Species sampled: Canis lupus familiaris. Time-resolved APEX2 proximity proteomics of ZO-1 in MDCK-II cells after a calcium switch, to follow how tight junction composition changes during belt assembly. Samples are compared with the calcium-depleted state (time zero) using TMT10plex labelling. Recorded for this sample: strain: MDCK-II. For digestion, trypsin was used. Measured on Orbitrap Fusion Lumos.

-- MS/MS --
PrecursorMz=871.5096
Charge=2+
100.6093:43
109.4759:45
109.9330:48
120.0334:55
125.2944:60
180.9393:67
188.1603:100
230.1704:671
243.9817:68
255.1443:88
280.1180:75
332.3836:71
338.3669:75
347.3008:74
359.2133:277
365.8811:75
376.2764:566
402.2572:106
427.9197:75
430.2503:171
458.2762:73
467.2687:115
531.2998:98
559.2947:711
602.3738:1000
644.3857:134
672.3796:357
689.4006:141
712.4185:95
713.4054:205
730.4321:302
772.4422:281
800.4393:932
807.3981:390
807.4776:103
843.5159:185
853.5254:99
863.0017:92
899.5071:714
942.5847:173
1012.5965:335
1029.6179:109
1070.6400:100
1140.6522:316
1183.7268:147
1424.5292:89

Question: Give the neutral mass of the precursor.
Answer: By the relation M = (m/z − 1.00728) × 2, M is 1741.005 Da.

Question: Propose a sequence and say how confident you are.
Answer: {"[+229.1629]-EAELQVIQPEK[+229.1629]": 0.99}

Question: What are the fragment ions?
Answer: 376.2764 -> y1, 602.3738 -> y3, 730.4321 -> y4, 843.5159 -> y5, 942.5847 -> y6, 1070.6400 -> y7, 1183.7268 -> y8, 359.2133 -> b1, 430.2503 -> b2, 559.2947 -> b3, 672.3796 -> b4, 800.4393 -> b5, 899.5071 -> b6, 1012.5965 -> b7, 1140.6522 -> b8, 712.4185 -> y4-H2O, 713.4054 -> y4-NH3, 402.2572 -> a2, 531.2998 -> a3, 644.3857 -> a4, 772.4422 -> a5, 863.0017 -> p-NH3++, 230.1704 -> cleaved tag

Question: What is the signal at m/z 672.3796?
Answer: The peak at m/z 672.3796 belongs to b4, i.e. the first 4 residues (EAEL), charge 1+.

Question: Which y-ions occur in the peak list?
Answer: y1, y3, y4, y5, y6, y7 and y8.

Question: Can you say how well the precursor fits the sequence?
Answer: The error is +1.1 ppm relative to the theoretical m/z of 871.5086.